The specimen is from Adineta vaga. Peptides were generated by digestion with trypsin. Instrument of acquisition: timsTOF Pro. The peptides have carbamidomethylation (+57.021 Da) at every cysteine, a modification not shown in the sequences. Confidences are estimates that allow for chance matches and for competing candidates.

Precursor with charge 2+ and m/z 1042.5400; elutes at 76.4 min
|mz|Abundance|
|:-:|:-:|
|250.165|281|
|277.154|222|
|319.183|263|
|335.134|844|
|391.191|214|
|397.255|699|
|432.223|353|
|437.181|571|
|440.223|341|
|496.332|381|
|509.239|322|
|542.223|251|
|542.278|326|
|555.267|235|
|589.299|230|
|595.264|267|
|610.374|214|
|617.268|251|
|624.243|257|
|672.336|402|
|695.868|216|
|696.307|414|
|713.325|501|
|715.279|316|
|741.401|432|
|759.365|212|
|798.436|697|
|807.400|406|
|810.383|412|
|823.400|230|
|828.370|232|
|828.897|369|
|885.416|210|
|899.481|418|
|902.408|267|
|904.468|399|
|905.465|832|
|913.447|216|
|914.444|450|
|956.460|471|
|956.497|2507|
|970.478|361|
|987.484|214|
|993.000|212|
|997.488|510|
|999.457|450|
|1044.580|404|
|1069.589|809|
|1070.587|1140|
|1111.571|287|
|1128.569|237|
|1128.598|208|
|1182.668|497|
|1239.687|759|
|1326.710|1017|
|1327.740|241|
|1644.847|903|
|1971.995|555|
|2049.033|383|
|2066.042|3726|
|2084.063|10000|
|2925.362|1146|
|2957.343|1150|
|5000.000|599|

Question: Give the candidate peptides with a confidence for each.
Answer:
* LYYNGFSGLLGTGMNVHLK (confidence 99%)

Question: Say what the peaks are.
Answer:
277.154 b2
335.134 YNG internal
397.255 y3
440.223 b3
496.332 y4
610.374 y5
741.401 y6
798.436 y7
828.370 b7-17
899.481 y8
902.408 b8
904.468 y17^2
956.497 y9
997.488 b9-18
1069.589 y10
1128.569 b10
1182.668 y11
1239.687 y12
1326.710 y13
1644.847 y16
2084.063 parent

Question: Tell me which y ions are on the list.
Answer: y3, y4, y5, y6, y7, y8, y9, y10, y11, y12, y13, y16 and y17.

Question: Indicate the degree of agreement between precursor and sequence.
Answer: We calculate m/z 1042.5353, so the error is +4.5 ppm.

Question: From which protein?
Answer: Interferon-related developmental regulator 1-like protein (EDS130_LOCUS11133, A0A814BHD8, Adineta ricciae), residues 336 to 354 (shared; other genes: 2).